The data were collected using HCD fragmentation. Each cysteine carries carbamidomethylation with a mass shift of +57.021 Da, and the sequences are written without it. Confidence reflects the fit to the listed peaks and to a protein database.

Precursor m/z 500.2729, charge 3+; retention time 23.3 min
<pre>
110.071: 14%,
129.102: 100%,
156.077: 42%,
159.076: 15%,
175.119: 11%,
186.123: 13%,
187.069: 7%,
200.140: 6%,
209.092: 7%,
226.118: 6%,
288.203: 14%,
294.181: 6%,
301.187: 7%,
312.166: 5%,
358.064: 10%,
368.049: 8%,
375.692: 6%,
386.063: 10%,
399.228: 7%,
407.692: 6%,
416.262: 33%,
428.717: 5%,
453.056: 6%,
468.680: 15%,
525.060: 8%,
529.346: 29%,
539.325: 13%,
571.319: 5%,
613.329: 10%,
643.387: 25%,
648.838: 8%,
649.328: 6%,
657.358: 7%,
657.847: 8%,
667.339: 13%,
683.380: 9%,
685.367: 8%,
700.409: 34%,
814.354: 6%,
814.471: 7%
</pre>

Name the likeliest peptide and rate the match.
GKAKDANNGNLQLR, probability 0.99

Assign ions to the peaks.
175.119 [y1]; 288.203 [y2]; 416.262 [y3]; 529.346 [y4]; 643.387 [y5]; 700.409 [y6]; 186.123 [b2]; 571.319 [b6]; 685.367 [b7]; 428.717 [b9(2+)]; 683.380 [y6-NH3]; 648.838 [y12-NH3(2+)]; 200.140 [internal KA]

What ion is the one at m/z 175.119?
That peak, m/z 175.119, is y1: the last residue (R), charge 1+.

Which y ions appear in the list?
y1, y2, y3, y4, y5 and y6.